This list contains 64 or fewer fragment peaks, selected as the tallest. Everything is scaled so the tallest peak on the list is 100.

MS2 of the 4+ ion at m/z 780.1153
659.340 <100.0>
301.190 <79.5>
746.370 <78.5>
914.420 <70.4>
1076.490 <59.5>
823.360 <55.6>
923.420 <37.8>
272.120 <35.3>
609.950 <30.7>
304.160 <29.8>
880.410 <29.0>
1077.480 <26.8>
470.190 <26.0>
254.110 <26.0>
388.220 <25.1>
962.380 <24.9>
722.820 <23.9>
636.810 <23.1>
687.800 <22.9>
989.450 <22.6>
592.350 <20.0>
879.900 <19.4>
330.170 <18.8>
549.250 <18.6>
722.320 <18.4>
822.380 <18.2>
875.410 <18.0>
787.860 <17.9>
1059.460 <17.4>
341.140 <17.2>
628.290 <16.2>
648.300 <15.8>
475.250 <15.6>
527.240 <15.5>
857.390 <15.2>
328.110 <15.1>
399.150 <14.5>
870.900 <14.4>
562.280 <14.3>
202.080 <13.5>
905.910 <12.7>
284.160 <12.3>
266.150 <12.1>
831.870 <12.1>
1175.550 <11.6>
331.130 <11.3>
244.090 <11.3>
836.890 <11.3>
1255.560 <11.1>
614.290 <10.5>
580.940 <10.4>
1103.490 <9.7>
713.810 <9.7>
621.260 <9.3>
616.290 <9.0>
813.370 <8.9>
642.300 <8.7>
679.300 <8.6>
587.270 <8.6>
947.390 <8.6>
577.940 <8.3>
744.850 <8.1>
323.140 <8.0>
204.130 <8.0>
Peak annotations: y3 +PGK 301.190; y4 +S 388.220; y5 +S 475.250; y6 +S 562.280; y7 +P 659.340; y7++ 330.170; y8 +S 746.370; y9 +E 875.410; y10 +N 989.450; y11 +S 1076.490; y12 +V 1175.550; y13++ +P 636.810; b3 +SPS 272.120; b15++ 722.320; b17++ +SD 823.360; b17+++ 549.250; b18++ +I 879.900; b19++ +S 923.420; b20+++ +P 648.300; y3-NH3 284.160; y7-NH3 642.300; y9-H2O 857.390; y11-NH3 1059.460; y13-NH3 1255.560; y13-NH3++ 628.290; b3-H2O 254.110; b15-NH3++ 713.810; b18-H2O++ 870.900; b19-H2O++ 914.420; internal-SN 202.080; internal-NE 244.090; b15++ 13C 722.820
Call: SPSPSSPAAVNHHSSSDISPVSNESPSSSPGK 90%
Elemental formula: C128H201N39O52
Theoretical neutral mass: 3116.4283 Da
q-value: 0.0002
Precursor neutral mass: 3116.432 Da
Stretches of unproven order: S1-S3, P4-S15, S16-D17, P30-K32

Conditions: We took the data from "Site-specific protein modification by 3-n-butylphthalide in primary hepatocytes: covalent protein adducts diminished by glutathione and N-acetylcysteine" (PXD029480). Species sampled: Rattus norvegicus. The study compares the hepatotoxicity of 3-n-butylphthalide and its major metabolites in primary human and rat hepatocytes, and maps covalent protein adducts formed by the reactive metabolite 3-OH-NBP. It also tests whether glutathione or N-acetylcysteine reduces these adducts. The single deposited run appears to be a control sample from rat hepatocytes. Protein digestion was performed with trypsin. Mass spectrometer: Q Exactive HF-X.